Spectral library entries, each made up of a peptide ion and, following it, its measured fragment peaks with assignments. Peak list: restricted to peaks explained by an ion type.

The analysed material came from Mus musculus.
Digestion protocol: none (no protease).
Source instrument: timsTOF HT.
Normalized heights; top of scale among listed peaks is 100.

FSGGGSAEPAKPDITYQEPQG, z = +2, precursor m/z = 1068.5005
	284.119=6 (y3-NH3)
	301.150=100 (y3)
	430.198=9 (y4)
	493.202=6 (b6)
	540.242=8 (y5-H2O)
	558.256=6 (y5)
	564.241=6 (b7)
	675.264=6 (b8-H2O)
	693.289=31 (b8)
	704.279=5 (y6-NH3)
	721.320=5 (y6)
	844.896=6 (b17-H2O^2+)
	853.901=7 (b17^2+)
	854.402=9 (b17^2+ isotope)
	918.418=8 (b18^2+)
	922.951=5 (y18^2+)
	994.969=5 (y20^2+)
	1030.994=9 (b20^2+)
	1059.971=5 (parent-NH3^2+)
How sure: 99%